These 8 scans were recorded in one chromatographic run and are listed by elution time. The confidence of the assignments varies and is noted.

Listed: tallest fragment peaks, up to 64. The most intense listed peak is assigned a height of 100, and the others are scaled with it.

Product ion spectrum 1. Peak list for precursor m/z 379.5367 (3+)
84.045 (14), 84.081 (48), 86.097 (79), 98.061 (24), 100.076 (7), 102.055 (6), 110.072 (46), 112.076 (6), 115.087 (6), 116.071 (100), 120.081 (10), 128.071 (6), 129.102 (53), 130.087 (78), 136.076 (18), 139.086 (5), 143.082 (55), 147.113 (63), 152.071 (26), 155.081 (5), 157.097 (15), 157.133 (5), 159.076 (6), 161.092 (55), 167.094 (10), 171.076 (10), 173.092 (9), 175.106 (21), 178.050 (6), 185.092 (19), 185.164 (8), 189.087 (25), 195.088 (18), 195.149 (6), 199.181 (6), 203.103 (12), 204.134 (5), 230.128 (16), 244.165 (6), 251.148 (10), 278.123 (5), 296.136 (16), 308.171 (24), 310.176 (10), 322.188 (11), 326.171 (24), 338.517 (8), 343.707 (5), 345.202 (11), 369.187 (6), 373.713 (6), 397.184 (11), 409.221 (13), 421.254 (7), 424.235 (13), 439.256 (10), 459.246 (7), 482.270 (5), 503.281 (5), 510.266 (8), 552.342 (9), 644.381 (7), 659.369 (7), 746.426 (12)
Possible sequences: unidentified
Observed mass: 1135.588 Da

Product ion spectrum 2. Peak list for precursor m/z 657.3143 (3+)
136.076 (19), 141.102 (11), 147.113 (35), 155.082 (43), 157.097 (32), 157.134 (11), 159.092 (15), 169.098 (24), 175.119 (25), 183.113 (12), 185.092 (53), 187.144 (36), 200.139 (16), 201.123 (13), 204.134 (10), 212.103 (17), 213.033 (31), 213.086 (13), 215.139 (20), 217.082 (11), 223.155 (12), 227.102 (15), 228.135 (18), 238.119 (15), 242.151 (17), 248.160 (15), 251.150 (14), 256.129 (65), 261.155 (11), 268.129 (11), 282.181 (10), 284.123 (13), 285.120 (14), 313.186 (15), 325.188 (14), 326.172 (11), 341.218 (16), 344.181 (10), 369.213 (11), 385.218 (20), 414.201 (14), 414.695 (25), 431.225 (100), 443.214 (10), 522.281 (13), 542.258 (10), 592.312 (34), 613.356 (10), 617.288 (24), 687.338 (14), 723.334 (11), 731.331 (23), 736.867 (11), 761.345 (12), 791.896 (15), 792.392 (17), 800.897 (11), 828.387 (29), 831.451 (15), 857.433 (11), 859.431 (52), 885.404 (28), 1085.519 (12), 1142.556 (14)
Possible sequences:
  GPLGPP[Oxidation]GPP[Oxidation]GPEGPNGEP[Oxidation]GNK: 0.60
  GPLGPP[Oxidation]GP[Oxidation]PGPEGPNGEP[Oxidation]GNK: 0.05
Same sequence; the site is what is uncertain.
Observed mass: 1968.921 Da
Marked peaks for the first candidate: y1 (147.113), y2 (261.155), y4 (431.225), y6 (617.288), y7 (731.331), y8 (828.387), y8 2+ (414.695), y9 (885.404), y9 2+ (443.214), b2 (155.082), b4 (325.188), b7 (592.312), b10 (859.431), b12 (1085.519), b13 (1142.556), y4-NH3 (414.201), y5-H2O (542.258), GPP[Oxidation] internal (268.129), GPE internal (284.123), P[Oxidation]GN internal (285.120)

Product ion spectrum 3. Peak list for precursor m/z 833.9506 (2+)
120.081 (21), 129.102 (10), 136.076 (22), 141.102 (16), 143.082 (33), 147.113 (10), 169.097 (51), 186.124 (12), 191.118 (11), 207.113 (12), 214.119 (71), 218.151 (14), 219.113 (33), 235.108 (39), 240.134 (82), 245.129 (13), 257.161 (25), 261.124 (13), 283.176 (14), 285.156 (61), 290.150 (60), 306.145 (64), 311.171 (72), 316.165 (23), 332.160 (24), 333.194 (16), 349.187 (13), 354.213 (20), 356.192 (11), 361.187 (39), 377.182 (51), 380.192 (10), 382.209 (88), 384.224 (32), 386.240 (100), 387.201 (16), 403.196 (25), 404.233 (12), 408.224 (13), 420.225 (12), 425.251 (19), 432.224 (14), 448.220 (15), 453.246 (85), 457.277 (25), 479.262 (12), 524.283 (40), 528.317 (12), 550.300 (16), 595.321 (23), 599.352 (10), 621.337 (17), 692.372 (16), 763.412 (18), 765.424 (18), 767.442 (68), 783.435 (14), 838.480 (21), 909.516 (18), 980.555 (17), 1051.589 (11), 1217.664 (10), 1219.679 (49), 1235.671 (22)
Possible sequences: none found
Observed mass: 1665.887 Da

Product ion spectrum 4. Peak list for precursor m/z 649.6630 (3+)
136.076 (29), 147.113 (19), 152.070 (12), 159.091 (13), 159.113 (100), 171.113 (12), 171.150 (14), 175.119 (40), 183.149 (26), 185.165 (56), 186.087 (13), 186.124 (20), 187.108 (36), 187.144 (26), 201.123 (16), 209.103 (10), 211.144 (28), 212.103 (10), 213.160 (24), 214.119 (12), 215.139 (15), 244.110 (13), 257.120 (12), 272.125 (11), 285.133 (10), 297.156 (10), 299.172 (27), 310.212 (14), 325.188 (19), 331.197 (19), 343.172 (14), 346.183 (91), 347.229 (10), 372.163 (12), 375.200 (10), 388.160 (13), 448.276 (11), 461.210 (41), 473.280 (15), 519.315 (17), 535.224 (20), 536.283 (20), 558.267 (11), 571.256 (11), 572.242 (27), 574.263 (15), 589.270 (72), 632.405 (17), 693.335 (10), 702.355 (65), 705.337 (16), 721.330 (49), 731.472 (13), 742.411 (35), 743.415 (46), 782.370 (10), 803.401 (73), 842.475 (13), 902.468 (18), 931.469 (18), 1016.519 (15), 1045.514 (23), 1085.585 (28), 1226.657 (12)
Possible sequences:
  SVYAH[Oxidation]FPINVTLQDGNR: 0.60
  SVYAHFP[Oxidation]INVTLQDGNR: 0.10
Same sequence; the site is what is uncertain.
Observed mass: 1945.967 Da
Marked peaks for the first candidate: y1 (175.119), y3 (346.183), y4 (461.210), y5 (589.270), y6 (702.355), y7 (803.401), y8 (902.468), y9 (1016.519), y11 (1226.657), b2 (187.108), b5 (574.263), b6 (721.330), b8 (931.469), b9 (1045.514), y5-H2O (571.256), y5-NH3 (572.242), a2 (159.113), a6 (693.335), PI-CO internal (183.149), NV-CO internal (186.124), TL-CO internal (187.144), VT internal (201.123), PI internal (211.144), NV internal (214.119), TL internal (215.139), PIN internal (325.188), YAH[Oxidation] internal (388.160), immonium Y (136.076)

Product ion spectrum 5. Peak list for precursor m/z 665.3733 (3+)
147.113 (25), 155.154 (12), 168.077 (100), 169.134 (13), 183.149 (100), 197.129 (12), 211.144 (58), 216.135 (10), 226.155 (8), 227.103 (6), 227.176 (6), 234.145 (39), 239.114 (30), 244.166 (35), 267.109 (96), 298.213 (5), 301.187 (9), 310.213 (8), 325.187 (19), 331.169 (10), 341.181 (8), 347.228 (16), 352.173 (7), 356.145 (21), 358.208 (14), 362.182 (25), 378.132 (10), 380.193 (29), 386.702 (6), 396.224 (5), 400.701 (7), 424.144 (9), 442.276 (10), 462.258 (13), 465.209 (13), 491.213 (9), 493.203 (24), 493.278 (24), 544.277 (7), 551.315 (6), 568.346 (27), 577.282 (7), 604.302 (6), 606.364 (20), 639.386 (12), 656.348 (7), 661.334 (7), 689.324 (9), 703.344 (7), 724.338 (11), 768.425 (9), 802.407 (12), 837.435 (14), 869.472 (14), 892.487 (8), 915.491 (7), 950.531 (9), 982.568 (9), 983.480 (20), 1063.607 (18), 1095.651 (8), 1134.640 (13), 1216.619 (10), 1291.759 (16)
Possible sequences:
  [Delta:H(2)C(2)]-IAPEEHPVLLTEAPLNPK: 0.85
Calculated mass: 1993.0884 Da; Observed mass: 1993.098 Da
Marked peaks: y1 (147.113), y2 (244.166), y3 (358.208), y5 (568.346), y6 (639.386), y7 (768.425), y8 (869.472), y9 (982.568), y10 (1095.651), y12 (1291.759), y16 2+ (892.487), b2 (211.144), b6 (703.344), b6 2+ (352.173), b7 2+ (400.701), y2-H2O (226.155), y3-NH3 (341.181), y5-NH3 (551.315), b17-H2O 2+ (915.491), a2 (183.149), PVL internal (310.213), PLN internal (325.187), PEE internal (356.145), APLN internal (396.224), PEEH internal (493.203), PEEHPV internal (689.324)

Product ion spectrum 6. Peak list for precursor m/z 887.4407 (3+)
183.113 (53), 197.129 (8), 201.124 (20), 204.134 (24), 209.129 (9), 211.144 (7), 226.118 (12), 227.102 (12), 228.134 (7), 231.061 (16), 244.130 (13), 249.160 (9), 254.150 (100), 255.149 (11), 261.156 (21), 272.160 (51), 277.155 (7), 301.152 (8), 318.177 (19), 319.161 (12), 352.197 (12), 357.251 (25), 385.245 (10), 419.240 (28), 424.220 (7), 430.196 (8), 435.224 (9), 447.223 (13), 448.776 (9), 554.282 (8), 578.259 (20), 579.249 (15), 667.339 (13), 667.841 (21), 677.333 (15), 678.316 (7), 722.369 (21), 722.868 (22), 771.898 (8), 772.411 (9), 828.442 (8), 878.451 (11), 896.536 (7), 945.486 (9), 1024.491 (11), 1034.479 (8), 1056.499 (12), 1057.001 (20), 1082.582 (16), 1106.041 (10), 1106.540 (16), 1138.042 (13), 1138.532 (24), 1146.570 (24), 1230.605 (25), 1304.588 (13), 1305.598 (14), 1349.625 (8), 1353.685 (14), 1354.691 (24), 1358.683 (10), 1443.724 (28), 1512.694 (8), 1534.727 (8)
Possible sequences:
  LSAIYGGTYM[Oxidation]LDKPVDEIVMENGK as its M+1 isotope: 0.99
Calculated mass: 2658.2921 Da; Observed mass: 2659.300 Da (M+1 peak)
Marked peaks: y2 (204.134), y3 (318.177), y4 (447.223), y5 (578.259), y6 (677.333), y9 (1034.479), y11 (1230.605), y12 (1358.683), y19 2+ (1056.499), y20 2+ (1138.042), b2 (201.124), b3 (272.160), b4 (385.245), y3-NH3 (301.152), y4-NH3 (430.196), y7-H2O (772.411), y20-CH4SO 2+ (1106.041), b2-H2O (183.113), b3-H2O (254.150), a4 (357.251), PV internal (197.129), DK internal (244.130), IY-CO internal (249.160), IY internal (277.155), SAIY internal (435.224), PVDEI internal (554.282), y19 2+ 13C (1057.001), y20-CH4SO 2+ 13C (1106.540)

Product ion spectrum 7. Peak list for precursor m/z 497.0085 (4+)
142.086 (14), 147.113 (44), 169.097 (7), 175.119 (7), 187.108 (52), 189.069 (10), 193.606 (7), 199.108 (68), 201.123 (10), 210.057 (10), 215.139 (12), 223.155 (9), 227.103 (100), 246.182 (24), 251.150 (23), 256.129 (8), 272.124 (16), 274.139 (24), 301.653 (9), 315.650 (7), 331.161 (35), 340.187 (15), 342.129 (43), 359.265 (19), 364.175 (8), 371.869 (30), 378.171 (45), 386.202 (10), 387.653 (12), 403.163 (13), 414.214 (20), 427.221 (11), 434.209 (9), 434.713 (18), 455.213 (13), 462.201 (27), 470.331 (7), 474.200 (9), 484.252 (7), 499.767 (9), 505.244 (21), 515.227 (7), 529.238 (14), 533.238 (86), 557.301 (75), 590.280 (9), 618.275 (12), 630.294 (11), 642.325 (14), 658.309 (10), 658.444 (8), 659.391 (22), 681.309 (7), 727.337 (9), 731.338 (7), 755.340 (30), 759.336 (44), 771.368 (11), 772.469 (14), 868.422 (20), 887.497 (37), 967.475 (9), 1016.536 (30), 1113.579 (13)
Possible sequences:
  SK[Carboxymethyl]GMAPELPEDLYHLVK: 0.75
Observed mass: 1984.005 Da
Marked peaks: y1 (147.113), y2 (246.182), y3 (359.265), y5 (659.391), y6 (772.469), y7 (887.497), y8 (1016.536), y9 2+ (557.301), y9 3+ (371.869), b2 (274.139), b3 (331.161), b4 (462.201), b5 (533.238), b6 (630.294), b6 2+ (315.650), b7 (759.336), y8-H2O 2+ (499.767), b2-H2O (256.129), b5-H2O (515.227), a4 (434.209), a5 (505.244), a7 (731.338), AP internal (169.097), GM internal (189.069), PE-CO internal (199.108), HL-CO internal (223.155), PE internal (227.103), HL internal (251.150), PEL internal (340.187), PED internal (342.129), LYH internal (414.214), LPED internal (455.213), DLYH internal (529.238), PEDLY internal (618.275), PELPED internal (681.309), PEDLYH internal (755.340)

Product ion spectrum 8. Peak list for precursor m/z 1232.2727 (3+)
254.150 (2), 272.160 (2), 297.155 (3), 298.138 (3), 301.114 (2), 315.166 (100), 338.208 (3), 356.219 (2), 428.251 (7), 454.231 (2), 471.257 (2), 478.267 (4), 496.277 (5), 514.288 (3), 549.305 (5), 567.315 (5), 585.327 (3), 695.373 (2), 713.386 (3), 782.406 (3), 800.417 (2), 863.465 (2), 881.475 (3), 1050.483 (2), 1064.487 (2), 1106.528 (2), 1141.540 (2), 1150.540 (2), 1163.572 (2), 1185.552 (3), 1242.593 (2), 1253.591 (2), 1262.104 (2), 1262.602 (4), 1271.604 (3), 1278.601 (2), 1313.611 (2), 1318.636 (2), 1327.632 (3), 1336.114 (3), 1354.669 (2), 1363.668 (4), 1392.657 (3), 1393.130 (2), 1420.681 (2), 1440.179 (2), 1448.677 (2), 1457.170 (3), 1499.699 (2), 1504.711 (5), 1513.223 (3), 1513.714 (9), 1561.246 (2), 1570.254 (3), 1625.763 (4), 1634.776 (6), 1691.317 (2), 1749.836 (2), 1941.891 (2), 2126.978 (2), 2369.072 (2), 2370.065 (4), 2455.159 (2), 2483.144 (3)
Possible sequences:
  EILGTAQSVGC[Carbamidomethyl]TID[Dehydrated]GQHPHDIIESIANGEIEIPAQ: 0.15
  EILGTAQS[Dehydrated]VGC[Carbamidomethyl]TIDGQHPHDIIESIANGEIEIPAQ: 0.10
  EILGTAQSVGC[Carbamidomethyl]TIDGQHPHD[Dehydrated]IIESIANGEIEIPAQ: 0.10
Same sequence; the site is what is uncertain.
Observed mass: 3693.796 Da
Marked peaks for the first candidate: y3 (315.166), y4 (428.251), b3 (356.219), b5 (514.288), b6 (585.327), b7 (713.386), b8 (800.417), b17 (1749.836), b21 2+ (1106.528), b29 2+ (1513.223), y3-H2O (297.155), y3-NH3 (298.138), b3-H2O (338.208), b5-H2O (496.277), b6-H2O (567.315), b7-H2O (695.373), b8-H2O (782.406), b9-H2O (881.475), b24-H2O 2+ (1262.104), b24-NH3 2+ (1262.602), b25-H2O 2+ (1318.636), b26-NH3 2+ (1354.669), b28-NH3 2+ (1440.179), b29-NH3 2+ (1504.711), b30-NH3 2+ (1561.246), b31-NH3 2+ (1625.763), LGT-H2O internal (254.150), LGT internal (272.160), NGE internal (301.114), b29 2+ 13C (1513.714)

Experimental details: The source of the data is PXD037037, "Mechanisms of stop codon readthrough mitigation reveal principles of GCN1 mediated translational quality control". Species listed for the study: Caenorhabditis elegans and Homo sapiens. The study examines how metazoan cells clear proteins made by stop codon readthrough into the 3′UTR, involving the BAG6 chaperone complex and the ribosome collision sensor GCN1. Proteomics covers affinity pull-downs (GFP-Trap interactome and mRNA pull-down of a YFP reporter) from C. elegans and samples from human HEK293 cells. The proteins had been digested by trypsin. Recorded with HCD fragmentation (instrument: Q Exactive HF).